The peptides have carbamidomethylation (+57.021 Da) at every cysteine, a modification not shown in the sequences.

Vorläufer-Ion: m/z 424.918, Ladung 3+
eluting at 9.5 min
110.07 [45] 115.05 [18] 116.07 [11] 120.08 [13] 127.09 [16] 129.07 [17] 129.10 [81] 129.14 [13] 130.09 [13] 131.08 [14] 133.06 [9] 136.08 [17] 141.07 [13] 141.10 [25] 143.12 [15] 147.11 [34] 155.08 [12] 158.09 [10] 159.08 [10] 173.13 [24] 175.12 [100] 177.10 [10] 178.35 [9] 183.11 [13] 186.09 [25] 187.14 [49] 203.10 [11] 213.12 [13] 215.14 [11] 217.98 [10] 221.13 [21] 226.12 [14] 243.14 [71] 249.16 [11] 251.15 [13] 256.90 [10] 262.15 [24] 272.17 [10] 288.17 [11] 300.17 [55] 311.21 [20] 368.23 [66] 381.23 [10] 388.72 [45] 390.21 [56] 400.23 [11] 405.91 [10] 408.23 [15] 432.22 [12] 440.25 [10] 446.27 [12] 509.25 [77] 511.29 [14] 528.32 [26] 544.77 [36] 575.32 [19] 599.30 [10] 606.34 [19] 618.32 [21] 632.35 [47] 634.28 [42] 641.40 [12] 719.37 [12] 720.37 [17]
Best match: KTVQALK[+114.0429]QSR
Confidence in the match: 0.99
Molecular formula: C53H97N19O17
Calculated monoisotopic mass: 1271.7310 Da
Bonds covered: 5 of 9
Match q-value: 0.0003
Protein's organism: Phaffia rhodozyma
Neutral mass: 1271.732 Da
Interpreted peaks: 175.12 is y(1), 262.15 is y(2), 390.21 is y(3), 632.35 is y(4), 528.32 is b(5), 641.40 is b(6), 158.09 is y(1)-NH3, 213.12 is b(2)-NH3, 311.21 is b(3)-H2O, 440.25 is b(4)-NH3, 511.29 is b(5)-NH3

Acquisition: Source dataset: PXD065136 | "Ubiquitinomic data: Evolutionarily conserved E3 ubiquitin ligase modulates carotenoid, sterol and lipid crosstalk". Organism of origin: Phaffia rhodozyma. Sample details: strain: CBS 6938; material: cells; time: 12 h culture; extract: K-ε-GG ubiquitin remnant peptide enrichment. Digested with trypsin. The peptide ions were fragmented by HCD; the mass spectrometer was Q Exactive HF-X.